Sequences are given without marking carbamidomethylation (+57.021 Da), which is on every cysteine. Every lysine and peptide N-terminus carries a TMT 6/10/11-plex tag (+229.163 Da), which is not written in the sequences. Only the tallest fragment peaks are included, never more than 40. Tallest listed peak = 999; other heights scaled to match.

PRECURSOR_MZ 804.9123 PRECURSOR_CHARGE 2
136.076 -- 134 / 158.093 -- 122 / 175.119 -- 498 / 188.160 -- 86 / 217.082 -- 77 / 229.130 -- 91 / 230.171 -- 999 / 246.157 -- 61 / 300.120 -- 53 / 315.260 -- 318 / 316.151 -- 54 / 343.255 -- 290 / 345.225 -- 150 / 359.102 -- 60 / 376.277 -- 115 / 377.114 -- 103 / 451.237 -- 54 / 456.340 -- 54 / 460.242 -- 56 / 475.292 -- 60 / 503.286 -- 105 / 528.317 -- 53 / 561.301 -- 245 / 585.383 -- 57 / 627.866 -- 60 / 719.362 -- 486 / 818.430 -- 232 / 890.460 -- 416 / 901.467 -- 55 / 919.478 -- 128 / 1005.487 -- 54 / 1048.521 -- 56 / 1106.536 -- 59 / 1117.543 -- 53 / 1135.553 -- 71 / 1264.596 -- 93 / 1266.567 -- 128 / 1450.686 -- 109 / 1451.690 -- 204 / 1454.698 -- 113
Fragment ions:
ion	m/z
y1-NH3	158.093
y1	175.119
internal-TD	217.082
y2-NH3	229.130
tag ion	230.171
y2	246.157
a1	315.260
internal-TDV	316.151
b1	343.255
y3	345.225
internal-CTD-H2O	359.102
internal-CTD	377.114
a2	475.292
b2	503.286
y5	561.301
b4	719.362
b5	818.430
y8	890.460
b6-H2O	901.467
b6	919.478
y9	1005.487
b7	1048.521
y10	1106.536
b8-H2O	1117.543
b8	1135.553
b9	1264.596
y11	1266.567
Suggested sequence: LCTDVTESEVAR
ID confidence: firm
Close rivals: nothing close
Modifications: only the fixed ones
Formula: C63[13C]4H114N17[15N]O25S
Precursor mass error: +4.5 ppm
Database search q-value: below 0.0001
Protein: Mitochondrial-processing peptidase subunit beta (Pmpcb, Q9CXT8)
Position in protein: 388-399
Observed mass: 1607.810 Da
Order taken from the database: none

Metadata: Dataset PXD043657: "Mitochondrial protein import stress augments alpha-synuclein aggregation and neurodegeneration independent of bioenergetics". Material from Mus musculus was analysed. Conditions of this sample: material: spinal cord, Triton X-100 insoluble fraction; extract: 0.5% Triton X-100 insoluble fraction. Digestion: trypsin. Spectra were acquired on Orbitrap Fusion Lumos.